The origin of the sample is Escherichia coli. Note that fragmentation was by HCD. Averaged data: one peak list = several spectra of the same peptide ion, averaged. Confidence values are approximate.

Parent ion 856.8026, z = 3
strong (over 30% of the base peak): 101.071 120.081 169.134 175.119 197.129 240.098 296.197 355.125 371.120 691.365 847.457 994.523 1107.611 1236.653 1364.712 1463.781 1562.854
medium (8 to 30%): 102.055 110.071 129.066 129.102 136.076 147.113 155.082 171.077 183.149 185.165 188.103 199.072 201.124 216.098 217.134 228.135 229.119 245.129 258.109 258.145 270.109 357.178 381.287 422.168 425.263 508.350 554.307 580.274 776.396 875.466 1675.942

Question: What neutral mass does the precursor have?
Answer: 2567.386 Da, which is the difference m/z − 1.00728 multiplied by 3.

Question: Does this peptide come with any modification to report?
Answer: None to report.

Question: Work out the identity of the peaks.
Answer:
m/z 175.119: y1
m/z 425.263: y3
m/z 554.307: y4
m/z 691.365: y5
m/z 847.457: y7
m/z 994.523: y8
m/z 1107.611: y9
m/z 1236.653: y10
m/z 1364.712: y11
m/z 1463.781: y12
m/z 1562.854: y13
m/z 1675.942: y14
m/z 216.098: b2
m/z 199.072: b2-NH3
m/z 371.120: b4-NH3
m/z 580.274: b6-H2O
m/z 776.396: b8-H2O
m/z 875.466: b9-H2O
m/z 101.071: a1
m/z 188.103: a2
m/z 155.082: internal GP
m/z 169.134: internal PV-CO
m/z 197.129: internal PV
m/z 228.135: internal VQ
m/z 240.098: internal QE-H2O
m/z 258.109: internal QE
m/z 270.109: internal DGP
m/z 296.197: internal PVV
m/z 357.178: internal VQE
m/z 508.350: internal PVVIV
m/z 102.055: immonium E
m/z 110.071: immonium H
m/z 120.081: immonium F

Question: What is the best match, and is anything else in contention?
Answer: QSDGPLPVVIVVQEIFGVHEHIR [secure]

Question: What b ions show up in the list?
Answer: b2.

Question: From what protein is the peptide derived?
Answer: Putative carboxymethylenebutenolidase (ysgA, P56262), residues 51 to 73.

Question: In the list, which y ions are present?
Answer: y1, y3, y4, y5, y7, y8, y9, y10, y11, y12, y13 and y14.

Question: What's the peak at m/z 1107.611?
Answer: For m/z 1107.611, the assignment is y9: the last 9 residues (IFGVHEHIR), charge 1+.